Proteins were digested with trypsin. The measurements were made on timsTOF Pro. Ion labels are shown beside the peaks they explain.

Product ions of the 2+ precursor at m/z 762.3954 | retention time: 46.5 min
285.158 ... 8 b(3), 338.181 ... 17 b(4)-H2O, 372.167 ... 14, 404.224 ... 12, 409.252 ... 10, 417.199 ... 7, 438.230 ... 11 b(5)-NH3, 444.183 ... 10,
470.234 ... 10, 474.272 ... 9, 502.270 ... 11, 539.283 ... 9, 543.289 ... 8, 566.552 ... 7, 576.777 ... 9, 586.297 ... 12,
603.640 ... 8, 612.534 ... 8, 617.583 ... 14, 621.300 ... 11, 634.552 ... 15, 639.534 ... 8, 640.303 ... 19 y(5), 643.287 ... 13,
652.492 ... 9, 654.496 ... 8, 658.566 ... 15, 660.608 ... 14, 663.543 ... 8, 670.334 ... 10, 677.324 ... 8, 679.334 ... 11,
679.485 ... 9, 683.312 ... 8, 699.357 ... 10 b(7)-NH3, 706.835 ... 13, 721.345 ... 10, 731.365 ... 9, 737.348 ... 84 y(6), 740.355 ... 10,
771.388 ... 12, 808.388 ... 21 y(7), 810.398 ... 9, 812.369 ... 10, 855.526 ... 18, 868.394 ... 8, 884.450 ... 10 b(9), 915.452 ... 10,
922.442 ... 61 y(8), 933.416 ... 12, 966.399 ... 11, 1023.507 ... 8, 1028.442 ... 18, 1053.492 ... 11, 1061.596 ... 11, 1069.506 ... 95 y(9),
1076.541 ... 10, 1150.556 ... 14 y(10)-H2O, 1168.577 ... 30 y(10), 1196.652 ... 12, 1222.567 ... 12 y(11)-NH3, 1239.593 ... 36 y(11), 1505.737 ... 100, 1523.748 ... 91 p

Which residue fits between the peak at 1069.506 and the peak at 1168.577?
The peaks are 99.071 apart, matching valine (V) with residue mass 99.068.

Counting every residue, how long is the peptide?
Peptide length = 14 residues.

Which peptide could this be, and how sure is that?
QGVAVFNAPYSNTR
Conf.: good, 90%

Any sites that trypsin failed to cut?
None were missed.

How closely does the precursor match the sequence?
Theoretical m/z = 762.3837, thus error = +15.4 ppm.

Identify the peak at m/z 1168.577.
m/z 1168.577, ion y(10), the last 10 residues (VFNAPYSNTR), charge 1+.

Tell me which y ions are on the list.
y5, y6, y7, y8, y9, y10 and y11.